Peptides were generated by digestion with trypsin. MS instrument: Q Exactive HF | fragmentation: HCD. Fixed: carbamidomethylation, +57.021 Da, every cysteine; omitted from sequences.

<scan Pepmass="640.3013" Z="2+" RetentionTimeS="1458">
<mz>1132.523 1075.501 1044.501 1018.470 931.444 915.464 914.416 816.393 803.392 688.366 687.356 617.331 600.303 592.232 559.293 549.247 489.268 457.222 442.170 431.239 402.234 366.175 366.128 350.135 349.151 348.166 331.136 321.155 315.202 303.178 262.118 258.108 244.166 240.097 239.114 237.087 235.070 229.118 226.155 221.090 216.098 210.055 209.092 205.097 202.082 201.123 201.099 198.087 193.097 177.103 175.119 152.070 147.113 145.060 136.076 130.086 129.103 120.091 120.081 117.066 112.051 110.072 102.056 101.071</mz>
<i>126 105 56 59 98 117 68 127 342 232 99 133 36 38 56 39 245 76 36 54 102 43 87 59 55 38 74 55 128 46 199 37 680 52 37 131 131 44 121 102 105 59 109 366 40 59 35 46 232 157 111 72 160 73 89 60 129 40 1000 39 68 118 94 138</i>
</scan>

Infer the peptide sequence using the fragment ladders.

The precursor has m/z 640.3013 and charge 2+, which gives a neutral mass of 1278.588 Da.

Reading the y ions from the C-terminus, with water plus a proton (19.018) as the start:
y1 147.113: +128.095 = K
y2 244.166: +97.053 = P
y3 315.202: +71.036 = A
y4 402.234: +87.032 = S
y5 489.268: +87.034 = S
y6 617.331: +128.063 = Q
y7 688.366: +71.035 = A
y8 803.392: +115.026 = D
y9 931.444: +128.052 = Q
y10 1018.470: +87.026 = S
y11 1075.501: +57.031 = G
y12 1132.523: +57.022 = G
Final y -> MH+: 147.07 = F

b ions: N-terminus first, starting mass one proton (1.007):
b2 205.097: +204.090 = a gap, perhaps F + G
b3 262.118: +57.021 = G
b4 349.151: +87.033 = S
b6 592.232: +243.081 = a gap, perhaps D + Q, or E + N, or G + W

The peptide matched here is FGGSQDAQSSAPK; its mass is calculated as 1278.584 Da.

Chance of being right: 99%
Identified fragments: Imm-Q = 101.071; internal GS-CO = 117.066; Imm-F = 120.081; y1-H2O = 129.103; y1-NH3 = 130.086; internal GS = 145.060; y1 = 147.113; a2 = 177.103; internal SQ-H2O = 198.087; internal GGS = 202.082; b2 = 205.097; internal SQ = 216.098; y2-H2O = 226.155; y2 = 244.166; b3 = 262.118; y3 = 315.202; a4 = 321.155; b4-H2O = 331.136; b4 = 349.151; y4 = 402.234; y9-H2O^2 = 457.222; y5 = 489.268; b6 = 592.232; y6-NH3 = 600.303; y6 = 617.331; y7 = 688.366; y8 = 803.392; y9-NH3 = 914.416; y9 = 931.444; y10 = 1018.470; y11 = 1075.501; y12 = 1132.523